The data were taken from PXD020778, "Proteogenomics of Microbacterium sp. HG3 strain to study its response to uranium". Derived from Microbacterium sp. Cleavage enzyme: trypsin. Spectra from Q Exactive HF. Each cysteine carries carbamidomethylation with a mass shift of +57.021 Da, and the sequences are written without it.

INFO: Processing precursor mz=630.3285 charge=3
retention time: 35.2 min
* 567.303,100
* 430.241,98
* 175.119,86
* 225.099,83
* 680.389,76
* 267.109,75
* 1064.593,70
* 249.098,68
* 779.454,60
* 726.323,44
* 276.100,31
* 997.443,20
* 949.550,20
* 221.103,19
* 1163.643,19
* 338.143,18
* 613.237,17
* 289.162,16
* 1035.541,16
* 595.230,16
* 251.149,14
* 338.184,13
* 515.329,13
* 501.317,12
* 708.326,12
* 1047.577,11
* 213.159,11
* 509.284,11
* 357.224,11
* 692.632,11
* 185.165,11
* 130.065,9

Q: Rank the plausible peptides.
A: EHAM(ox)GAIVN(deam)GIVLHGPTR, probability 0.99

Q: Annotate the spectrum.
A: 567.303 (y_5+), 430.241 (y_4+), 175.119 (y_1+), 680.389 (y_6+), 267.109 (b_2+), 1064.593 (y_10+), 249.098 (b_2-H2O+), 779.454 (y_7+), 726.323 (b_7+), 276.100 (int(AM(ox)G)), 997.443 (b_10+), 949.550 (y_9+), 1163.643 (y_11+), 338.143 (b_3+), 613.237 (b_6+), 595.230 (b_6-H2O+), 251.149 (int(LH)), 708.326 (b_7-H2O+), 1047.577 (y_10-NH3+), 213.159 (int(IV)), 185.165 (int(IV-CO))

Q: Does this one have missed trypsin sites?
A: None present.

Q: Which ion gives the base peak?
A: m/z 567.303 corresponds to y_5+, i.e. the last 5 residues (HGPTR), charge 1+.

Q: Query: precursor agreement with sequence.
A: The error is +0.6 ppm relative to the theoretical m/z of 630.3281.